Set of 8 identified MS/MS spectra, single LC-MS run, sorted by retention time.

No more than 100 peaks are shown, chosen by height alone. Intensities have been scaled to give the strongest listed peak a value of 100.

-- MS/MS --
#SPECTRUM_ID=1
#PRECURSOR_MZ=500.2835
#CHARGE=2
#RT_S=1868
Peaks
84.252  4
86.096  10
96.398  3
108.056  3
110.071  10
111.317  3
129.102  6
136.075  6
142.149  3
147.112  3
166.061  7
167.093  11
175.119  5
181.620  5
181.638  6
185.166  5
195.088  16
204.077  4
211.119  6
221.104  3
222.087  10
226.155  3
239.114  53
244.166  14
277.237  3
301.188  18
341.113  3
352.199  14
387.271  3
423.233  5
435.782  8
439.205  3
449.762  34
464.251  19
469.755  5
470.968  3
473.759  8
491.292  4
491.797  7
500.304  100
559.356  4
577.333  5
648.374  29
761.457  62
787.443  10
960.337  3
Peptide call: THLAIYGPK
Confidence: 0.99
Calculated mass: 998.5549 Da
Mass error: -2.5 ppm
Cleavages seen: 8 of 8
Order not shown by the fragments: none
Peaks accounted for:
y7: 761.457
b2: 239.114
y8++: 449.762
y6: 648.374
y4: 464.251
y3: 301.188
b3: 352.199
y2: 244.166
L/I immonium: 86.096
H immonium: 110.071
a2: 211.119
y1-H2O: 129.102
Y immonium: 136.075
y5: 577.333
b4: 423.233
y2-H2O: 226.155
y1: 147.112
b2-H2O: 221.104

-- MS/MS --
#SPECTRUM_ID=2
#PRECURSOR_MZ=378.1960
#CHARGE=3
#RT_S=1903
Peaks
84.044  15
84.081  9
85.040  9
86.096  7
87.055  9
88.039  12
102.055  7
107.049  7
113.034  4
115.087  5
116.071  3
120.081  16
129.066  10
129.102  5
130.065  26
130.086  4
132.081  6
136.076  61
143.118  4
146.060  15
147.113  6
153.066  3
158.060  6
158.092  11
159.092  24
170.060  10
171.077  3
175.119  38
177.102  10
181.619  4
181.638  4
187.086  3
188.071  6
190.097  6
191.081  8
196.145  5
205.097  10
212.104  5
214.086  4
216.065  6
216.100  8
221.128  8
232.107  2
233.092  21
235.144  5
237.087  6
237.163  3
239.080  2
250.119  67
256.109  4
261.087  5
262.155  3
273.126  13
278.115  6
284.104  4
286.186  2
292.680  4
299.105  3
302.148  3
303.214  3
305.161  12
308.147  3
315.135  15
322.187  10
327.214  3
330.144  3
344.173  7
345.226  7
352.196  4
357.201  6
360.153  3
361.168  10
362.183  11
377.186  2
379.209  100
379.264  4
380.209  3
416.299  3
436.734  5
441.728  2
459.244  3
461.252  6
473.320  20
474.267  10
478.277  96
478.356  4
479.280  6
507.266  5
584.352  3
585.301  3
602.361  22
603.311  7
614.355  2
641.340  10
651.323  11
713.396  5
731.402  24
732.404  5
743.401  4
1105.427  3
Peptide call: TNWEEGLRK
Confidence: 0.99
Calculated mass: 1131.5673 Da
Mass error: -1.0 ppm
Cleavages seen: 7 of 8
Order not shown by the fragments: T1-N2
Peaks accounted for:
W immonium: 159.092
y6: 731.402
y5: 602.361
y4: 473.320
E-H2O immonium: 84.044
N immonium: 87.055
K-NH3 immonium: 84.081
b2: 216.100
L/I immonium: 86.096
E immonium: 102.055
y1: 147.113
y6-H2O++: 357.201
y6-H2O: 713.396
y6 iso1: 732.404
y1-H2O: 129.102
y8-H2O++: 507.266
y5-H2O++: 292.680
y1-NH3: 130.086
y5-H2O: 584.352
y4++: 237.163
y2: 303.214
y7++: 459.244
y3: 416.299
y2-NH3: 286.186

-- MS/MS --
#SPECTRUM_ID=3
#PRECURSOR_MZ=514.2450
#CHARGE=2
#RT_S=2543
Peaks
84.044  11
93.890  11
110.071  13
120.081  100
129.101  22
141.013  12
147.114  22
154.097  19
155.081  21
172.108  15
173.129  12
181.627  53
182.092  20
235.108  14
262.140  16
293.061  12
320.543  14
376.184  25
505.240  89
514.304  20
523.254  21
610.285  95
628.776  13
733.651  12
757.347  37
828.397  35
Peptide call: QAAFSFNDK
Confidence: 0.99
Calculated mass: 1026.4771 Da
Mass error: -1.6 ppm
Cleavages seen: 7 of 8
Order not shown by the fragments: Q1-A2
Peaks accounted for:
F immonium: 120.081
y5: 610.285
b5: 505.240
y6: 757.347
y7: 828.397
y3: 376.184
y1-H2O: 129.101
y1: 147.114
y4: 523.254
b2-H2O: 182.092
y2: 262.140
a2: 172.108
internal FS: 235.108
Q-NH3 immonium: 84.044

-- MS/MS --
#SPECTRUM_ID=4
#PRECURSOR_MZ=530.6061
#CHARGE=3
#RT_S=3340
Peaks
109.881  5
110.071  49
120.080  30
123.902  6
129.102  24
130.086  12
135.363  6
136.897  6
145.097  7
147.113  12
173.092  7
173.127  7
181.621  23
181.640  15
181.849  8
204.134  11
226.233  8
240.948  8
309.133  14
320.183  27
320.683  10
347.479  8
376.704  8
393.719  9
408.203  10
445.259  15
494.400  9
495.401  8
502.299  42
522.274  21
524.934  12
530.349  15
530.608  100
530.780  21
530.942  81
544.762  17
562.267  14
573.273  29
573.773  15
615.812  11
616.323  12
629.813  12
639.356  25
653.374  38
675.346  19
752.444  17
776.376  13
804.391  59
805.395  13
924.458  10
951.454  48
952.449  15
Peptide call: FREELEFHGLQGK
Confidence: 0.99
Calculated mass: 1588.7998 Da
Mass error: -2.1 ppm
Cleavages seen: 9 of 12
Order not shown by the fragments: F1-E4
Peaks accounted for:
precursor+++: 530.608
precursor+++ iso1: 530.942
b6: 804.391
H immonium: 110.071
b7: 951.454
y5: 502.299
F immonium: 120.080
b9++: 573.273
y6++: 320.183
y6: 639.356
y1-H2O: 129.102
b5: 675.346
b8++: 544.762
b9++ iso1: 573.773
b4: 562.267
b6 iso1: 805.395
precursor-NH3+++: 524.934
y1: 147.113
y1-NH3: 130.086
b10++: 629.813
y2: 204.134
y6++ iso1: 320.683
y7++: 393.719

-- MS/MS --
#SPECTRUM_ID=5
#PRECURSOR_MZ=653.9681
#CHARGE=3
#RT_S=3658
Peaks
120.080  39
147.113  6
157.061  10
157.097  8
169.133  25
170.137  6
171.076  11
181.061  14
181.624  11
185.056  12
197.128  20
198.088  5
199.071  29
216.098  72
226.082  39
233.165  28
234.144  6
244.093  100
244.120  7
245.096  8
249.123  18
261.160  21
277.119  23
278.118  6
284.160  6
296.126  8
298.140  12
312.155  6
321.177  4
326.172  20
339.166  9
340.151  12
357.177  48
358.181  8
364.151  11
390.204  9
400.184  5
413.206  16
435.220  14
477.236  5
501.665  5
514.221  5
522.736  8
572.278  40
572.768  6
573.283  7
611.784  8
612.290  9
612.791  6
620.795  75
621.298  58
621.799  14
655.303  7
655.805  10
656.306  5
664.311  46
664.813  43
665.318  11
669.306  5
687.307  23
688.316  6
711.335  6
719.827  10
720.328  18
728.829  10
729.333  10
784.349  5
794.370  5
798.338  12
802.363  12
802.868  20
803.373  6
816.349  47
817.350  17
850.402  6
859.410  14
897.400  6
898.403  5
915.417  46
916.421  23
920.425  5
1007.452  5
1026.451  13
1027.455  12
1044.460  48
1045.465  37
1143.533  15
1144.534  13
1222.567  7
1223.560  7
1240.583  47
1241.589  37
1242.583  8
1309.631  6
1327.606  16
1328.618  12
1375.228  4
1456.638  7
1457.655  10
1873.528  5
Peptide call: NELFESPVEVEDHNSSK
Confidence: 0.99
Calculated mass: 1958.8858 Da
Mass error: -1.7 ppm
Cleavages seen: 15 of 16
Order not shown by the fragments: N1-E2
Peaks accounted for:
b2: 244.093
y11++: 620.795
a2: 216.098
y11++ iso1: 621.298
b3: 357.177
y9: 1044.460
y7: 816.349
y11: 1240.583
y8: 915.417
y12++: 664.311
y12++ iso1: 664.813
y5: 572.278
F immonium: 120.080
b2-H2O: 226.082
y11 iso1: 1241.589
y9 iso1: 1045.465
internal LF-CO: 233.165
internal PV-CO: 169.133
y8 iso1: 916.421
y6: 687.307
internal FE: 277.119
internal LF: 261.160
internal PVE: 326.172
y14++ iso1: 802.868
internal PV: 197.128
internal FE-CO: 249.123
y7 iso1: 817.350
internal ESPV: 413.206
y12: 1327.606
y10: 1143.533
y4: 435.220
y11++ iso2: 621.799
y10 iso1: 1144.534
y9-H2O: 1026.451
y14++: 802.363
y12 iso1: 1328.618
y7-H2O: 798.338
b3-NH3: 340.151
y9-H2O iso1: 1027.455
internal FES: 364.151
y12++ iso2: 665.318
y13-H2O++: 719.827
y13++ iso1: 729.333
y13++: 728.829
internal ELF: 390.204
b3-H2O: 339.166
y11-H2O++ iso1: 612.290
y9++: 522.736
y11 iso2: 1242.583
b3 iso1: 358.181
y11-H2O++: 611.784
b2 iso1: 245.096
y11-NH3: 1223.560
y11-H2O: 1222.567
y5 iso1: 573.283
y6 iso1: 688.316
y14++ iso2: 803.373
y8-H2O: 897.400
internal SPV: 284.160
y1: 147.113
y11-H2O++ iso2: 612.791
y15-NH3++: 850.402
internal PV-CO iso1: 170.137
y2: 234.144
internal PVEVED: 669.306
y8-H2O iso1: 898.403
internal LFES: 477.236
y9-NH3++: 514.221
y3: 321.177

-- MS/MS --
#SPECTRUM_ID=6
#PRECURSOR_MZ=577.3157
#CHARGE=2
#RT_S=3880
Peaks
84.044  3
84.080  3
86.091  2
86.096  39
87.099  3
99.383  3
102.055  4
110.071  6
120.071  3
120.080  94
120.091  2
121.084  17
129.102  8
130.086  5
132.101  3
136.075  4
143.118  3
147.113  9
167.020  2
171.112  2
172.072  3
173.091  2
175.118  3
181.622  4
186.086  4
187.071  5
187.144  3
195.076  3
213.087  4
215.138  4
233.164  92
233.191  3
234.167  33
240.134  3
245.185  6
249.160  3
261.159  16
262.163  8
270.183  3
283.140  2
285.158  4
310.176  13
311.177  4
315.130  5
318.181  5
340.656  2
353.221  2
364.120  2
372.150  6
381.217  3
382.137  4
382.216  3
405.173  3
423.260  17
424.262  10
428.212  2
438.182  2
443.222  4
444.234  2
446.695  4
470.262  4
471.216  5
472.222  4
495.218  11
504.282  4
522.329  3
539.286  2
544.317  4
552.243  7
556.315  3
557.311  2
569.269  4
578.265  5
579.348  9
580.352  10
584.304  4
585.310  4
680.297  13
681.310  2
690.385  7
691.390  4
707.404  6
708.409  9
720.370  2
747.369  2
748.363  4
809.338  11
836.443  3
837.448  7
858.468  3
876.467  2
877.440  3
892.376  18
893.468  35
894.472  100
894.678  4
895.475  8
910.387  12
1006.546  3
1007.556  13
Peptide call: FLGEQGVLYK
Confidence: 0.99
Calculated mass: 1152.6179 Da
Mass error: -0.9 ppm
Cleavages seen: 9 of 9
Order not shown by the fragments: none
Peaks accounted for:
F immonium: 120.080
a2: 233.164
L/I immonium: 86.096
y8: 893.468
a2 iso1: 234.167
F immonium iso1: 121.084
y3: 423.260
b2: 261.159
y2: 310.176
y3 iso1: 424.262
y5: 579.348
y1: 147.113
y1-H2O: 129.102
y6-NH3: 690.385
y6: 707.404
internal GEQG: 372.150
internal GEQ: 315.130
y1-NH3: 130.086
b3: 318.181
internal GE: 187.071
y6-NH3 iso1: 691.390
E immonium: 102.055
y2 iso1: 311.177
internal QG: 186.086
Y immonium: 136.075
internal GVL: 270.183
E-H2O immonium: 84.044
y9: 1006.546
y4: 522.329
L/I immonium iso1: 87.099
internal LG-CO: 143.118
K-NH3 immonium: 84.080
y7: 836.443
internal LGEQ: 428.212
internal LG: 171.112

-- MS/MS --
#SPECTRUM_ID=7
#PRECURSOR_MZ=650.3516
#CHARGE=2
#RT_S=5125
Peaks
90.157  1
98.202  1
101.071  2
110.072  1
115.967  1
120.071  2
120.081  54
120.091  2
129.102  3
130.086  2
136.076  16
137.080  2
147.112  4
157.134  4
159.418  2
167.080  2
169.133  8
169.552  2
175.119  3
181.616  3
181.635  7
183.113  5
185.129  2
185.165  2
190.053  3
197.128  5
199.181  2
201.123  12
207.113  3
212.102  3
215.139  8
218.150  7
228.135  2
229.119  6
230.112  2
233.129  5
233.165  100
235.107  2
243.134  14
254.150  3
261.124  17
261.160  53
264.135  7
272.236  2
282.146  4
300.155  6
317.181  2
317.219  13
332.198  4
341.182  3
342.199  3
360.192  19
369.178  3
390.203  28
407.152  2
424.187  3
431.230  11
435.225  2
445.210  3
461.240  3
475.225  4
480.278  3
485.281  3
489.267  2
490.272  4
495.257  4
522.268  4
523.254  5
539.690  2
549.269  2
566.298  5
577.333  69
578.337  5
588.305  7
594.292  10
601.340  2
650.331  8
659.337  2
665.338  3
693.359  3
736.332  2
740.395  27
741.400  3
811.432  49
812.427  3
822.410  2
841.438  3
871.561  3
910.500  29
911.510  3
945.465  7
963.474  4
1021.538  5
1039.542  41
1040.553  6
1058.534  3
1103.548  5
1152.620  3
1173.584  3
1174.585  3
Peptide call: FLEVAYPYVAK
Confidence: 0.99
Calculated mass: 1298.6911 Da
Mass error: -1.9 ppm
Cleavages seen: 10 of 10
Order not shown by the fragments: none
Peaks accounted for:
a2: 233.165
y5: 577.333
F immonium: 120.081
b2: 261.160
y7: 811.432
y9: 1039.542
y8: 910.500
b3: 390.203
y6: 740.395
internal PYV: 360.192
internal YP: 261.124
Y immonium: 136.076
internal LE: 243.134
y3: 317.219
y2-NH3: 201.123
internal VAYP: 431.230
internal LE-CO: 215.139
y2: 218.150
internal EV: 229.119
y9 iso1: 1040.553
internal EVA: 300.155
internal YP-CO: 233.129
y5 iso1: 578.337
internal YPYV: 523.254
y9-H2O: 1021.538
internal EVA-H2O: 282.146
y1: 147.112
y8 iso1: 911.510
internal AY-CO: 207.113
y1-H2O: 129.102
y6 iso1: 741.400
y4: 480.278
internal YPY: 424.187
y10: 1152.620
internal LEV: 342.199
b4: 489.267
Y immonium iso1: 137.080
internal AY: 235.107
y1-NH3: 130.086

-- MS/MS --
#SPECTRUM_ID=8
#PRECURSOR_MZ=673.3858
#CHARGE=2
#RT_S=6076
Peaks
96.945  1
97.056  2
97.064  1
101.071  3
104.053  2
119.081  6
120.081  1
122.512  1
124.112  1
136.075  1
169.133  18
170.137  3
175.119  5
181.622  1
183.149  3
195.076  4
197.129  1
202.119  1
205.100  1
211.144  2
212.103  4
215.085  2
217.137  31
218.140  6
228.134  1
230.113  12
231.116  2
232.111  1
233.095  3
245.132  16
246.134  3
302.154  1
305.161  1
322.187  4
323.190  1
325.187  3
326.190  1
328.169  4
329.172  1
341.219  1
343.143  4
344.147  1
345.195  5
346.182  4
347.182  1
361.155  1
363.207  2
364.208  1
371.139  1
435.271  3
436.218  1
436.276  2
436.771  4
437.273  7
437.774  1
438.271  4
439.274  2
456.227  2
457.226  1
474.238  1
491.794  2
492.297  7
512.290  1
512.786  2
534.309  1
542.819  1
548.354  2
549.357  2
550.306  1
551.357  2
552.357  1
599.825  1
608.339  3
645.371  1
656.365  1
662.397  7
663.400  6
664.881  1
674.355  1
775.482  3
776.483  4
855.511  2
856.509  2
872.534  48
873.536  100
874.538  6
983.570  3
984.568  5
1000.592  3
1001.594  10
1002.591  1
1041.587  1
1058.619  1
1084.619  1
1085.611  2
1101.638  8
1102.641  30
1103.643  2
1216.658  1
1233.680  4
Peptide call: IMTQPINLIFR
Confidence: 0.99
Calculated mass: 1344.7588 Da
Mass error: -1.3 ppm
Cleavages seen: 9 of 10
Order not shown by the fragments: I1-M2
Peaks accounted for:
y7: 872.534
a2: 217.137
b2: 245.132
y9: 1101.638
y5: 662.397
a2 iso1: 218.140
y5 iso1: 663.400
y1: 175.119
y2: 322.187
b3-H2O: 328.169
b3: 346.182
y7++: 436.771
internal MTQ-H2O: 343.143
internal PINL: 438.271
b2 iso1: 246.134
y6: 775.482
y8: 1000.592
y3: 435.271
Q immonium: 101.071
internal PIN: 325.187
y8-NH3: 983.570
b4-H2O: 456.227
y7-NH3: 855.511
y4: 548.354
internal PINL iso1: 439.274
M immonium: 104.053
y3 iso1: 436.276
internal PINLI: 551.357
b3-H2O iso1: 329.172
y2 iso1: 323.190
internal MTQ: 361.155
b3 iso1: 347.182
y9-NH3: 1084.619
F immonium: 120.081
y2-NH3: 305.161
b4-H2O iso1: 457.226
internal PINLI iso1: 552.357
y5-NH3: 645.371
internal MTQ-H2O iso1: 344.147
b4: 474.238
internal INL: 341.219
internal PIN iso1: 326.190

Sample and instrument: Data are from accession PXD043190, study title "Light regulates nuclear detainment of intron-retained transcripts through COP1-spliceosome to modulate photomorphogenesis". Species sampled: Arabidopsis thaliana. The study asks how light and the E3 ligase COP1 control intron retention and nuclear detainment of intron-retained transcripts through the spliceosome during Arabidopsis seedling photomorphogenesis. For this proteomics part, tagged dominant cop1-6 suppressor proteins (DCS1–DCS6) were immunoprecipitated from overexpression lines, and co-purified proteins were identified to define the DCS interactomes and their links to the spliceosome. Experimental condition: genotype: DCS3 overexpression (HA tag); treatment: immunoprecipitation bait DCS3 (HA tag). For digestion, trypsin was used. Instrument = Orbitrap Fusion; fragmentation = HCD.